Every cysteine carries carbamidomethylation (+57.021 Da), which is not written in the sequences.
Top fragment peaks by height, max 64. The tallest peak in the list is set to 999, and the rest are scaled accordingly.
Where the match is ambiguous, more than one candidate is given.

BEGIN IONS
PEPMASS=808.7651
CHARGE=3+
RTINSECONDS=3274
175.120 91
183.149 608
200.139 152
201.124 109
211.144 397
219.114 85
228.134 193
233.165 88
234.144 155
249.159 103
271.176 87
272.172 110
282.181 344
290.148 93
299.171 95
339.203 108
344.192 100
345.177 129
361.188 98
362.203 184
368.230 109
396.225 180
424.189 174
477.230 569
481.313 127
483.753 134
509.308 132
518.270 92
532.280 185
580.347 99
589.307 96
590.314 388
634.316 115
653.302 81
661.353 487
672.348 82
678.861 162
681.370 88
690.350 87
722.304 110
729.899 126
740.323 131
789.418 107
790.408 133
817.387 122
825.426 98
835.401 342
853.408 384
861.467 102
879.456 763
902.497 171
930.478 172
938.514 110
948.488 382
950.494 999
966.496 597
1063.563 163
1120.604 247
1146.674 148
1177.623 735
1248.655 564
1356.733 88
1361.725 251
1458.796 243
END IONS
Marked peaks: {"y(2) +SK": 234.144, "y(3) +Q": 362.203, "y(4) +D": 477.230, "y(5) +I": 590.314, "y(6) +A": 661.353, "y(8) +AF": 879.456, "y(9) +A": 950.494, "y(11) +GI": 1120.604, "y(12) +G": 1177.623, "y(12)(2+)": 589.307, "y(13) +A": 1248.655, "y(14)(2+) +I": 681.370, "y(15) +P": 1458.796, "y(15)(2+)": 729.899, "b(3) +YLM[Oxidation]": 424.189, "b(6) +AGT": 653.302, "b(7) +S": 740.323, "b(8) +L": 853.408, "b(9) +L": 966.496, "b(14)": 1361.725, "y(3)-H2O": 344.192, "y(3)-NH3": 345.177, "y(7)-H2O": 790.408, "b(8)-CH4SO": 789.418, "b(8)-H2O": 835.401, "b(9)-CH4SO": 902.497, "b(9)-H2O": 948.488, "a(2)": 249.159, "int LP-CO": 183.149, "int SL": 201.124, "int LP": 211.144, "int AF": 219.114, "int GGI": 228.134, "int PIA": 282.181, "int AAF": 290.148, "int IAGG": 299.171, "int PIAG": 339.203, "int AAFA": 361.188, "int PIAGG": 396.225, "int PIAGGI": 509.308}
Peptide: YLM[Oxidation]AGTSLLPIAGGIAAFAIDQSK
Assignment confidence: very strong, 99%
Runners-up: none
Modifications: oxidation on M3 | Calculated mass: 2423.2770 Da | Share of listed intensity explained: 80% | Bond coverage: 17 of 23 | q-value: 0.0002 | Neutral mass: 2423.273 Da | Residues the ladder does not order: Y1-M3, A4-T6, A17-F18, S23-K24

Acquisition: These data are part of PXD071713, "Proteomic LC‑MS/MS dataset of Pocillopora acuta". Species sampled: Pocillopora acuta. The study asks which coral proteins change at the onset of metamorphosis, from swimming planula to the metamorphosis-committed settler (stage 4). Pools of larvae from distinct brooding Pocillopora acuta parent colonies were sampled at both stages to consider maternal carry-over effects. Sample details: material: whole larvae (pool of 10); time: stage 4 settler. The digestion used trypsin. The fragmentation method was HCD, and the measurements were made on Q Exactive HF.